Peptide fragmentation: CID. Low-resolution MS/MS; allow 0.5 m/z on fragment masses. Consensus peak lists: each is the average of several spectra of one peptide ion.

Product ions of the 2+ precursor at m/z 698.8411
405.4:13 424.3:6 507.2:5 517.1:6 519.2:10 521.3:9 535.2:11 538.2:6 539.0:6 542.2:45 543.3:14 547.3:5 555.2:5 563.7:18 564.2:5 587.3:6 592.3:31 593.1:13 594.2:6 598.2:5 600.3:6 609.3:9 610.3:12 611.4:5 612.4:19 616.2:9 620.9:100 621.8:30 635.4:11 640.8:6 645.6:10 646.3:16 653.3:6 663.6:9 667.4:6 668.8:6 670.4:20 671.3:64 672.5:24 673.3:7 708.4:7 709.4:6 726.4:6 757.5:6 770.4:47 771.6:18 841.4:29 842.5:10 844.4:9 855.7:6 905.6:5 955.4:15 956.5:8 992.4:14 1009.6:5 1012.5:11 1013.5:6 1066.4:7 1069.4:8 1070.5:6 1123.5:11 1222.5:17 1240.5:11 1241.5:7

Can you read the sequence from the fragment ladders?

With m/z 698.8411 and charge 2+, the precursor has a neutral mass of 1395.668 Da.

y ladder, starting at 19.018 for water plus a proton, read from the C-terminus:
y ion 542.2: +523.2 = an unresolved gap
y ion 671.3: +129.1 = E
y ion 770.4: +99.1 = V
y ion 841.4: +71.0 = A
y ion 955.4: +114.0 = N
y ion 1012.5: +57.1 = G
y ion 1069.4: +56.9 = G
y ion 1240.5: +171.1 = possibly G + N (order not shown)
Taking the last y ion from MH+ leaves 156.2 = possibly R, or G + V (order not shown)

b series from the N-terminal end, starting value H+ (1.007):
b ion 726.4: +725.4 = an unresolved gap
b ion 992.4: +266.0 = possibly C + Y, or E + H (order not shown)
b ion 1123.5: +131.1 = M
b ion 1222.5: +99.0 = V
Beyond the last b ion, up to the whole peptide (MH+, less water): 156.2 = R

b 992.4 plus y 542.2 differs from the neutral mass plus two protons by 136.9 = H

Result: [156.2 Da][171.1 Da]GGNAVEHMVR, incomplete where a mass is shown.

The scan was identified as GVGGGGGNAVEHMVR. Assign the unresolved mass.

156.2: GV, 156.090 by calculation
171.1: GGG, 171.064 by calculation
The peptide's calculated mass is 1395.668 Da.

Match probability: 99%
Fragment ions: 424.3 [b7-H2O] | 535.2 [y10++] | 538.2 [b8-H2O] | 542.2 [y4] | 543.3 [y4 13C] | 563.7 [y11++] | 592.3 [y12++] | 609.3 [b9-H2O] | 610.3 [b9-NH3] | 611.4 [b9-NH3 13C] | 620.9 [y13++] | 653.3 [y5-H2O] | 670.4 [y14++] | 671.3 [y5] | 708.4 [b10-H2O] | 726.4 [b10] | 770.4 [y6] | 771.6 [y6 13C] | 841.4 [y7] | 842.5 [y7 13C] | 955.4 [y8] | 956.5 [y8 13C] | 992.4 [b12] | 1012.5 [y9] | 1013.5 [y9 13C] | 1069.4 [y10] | 1070.5 [y10 13C] | 1123.5 [b13] | 1222.5 [b14] | 1240.5 [y13] | 1241.5 [y13 13C]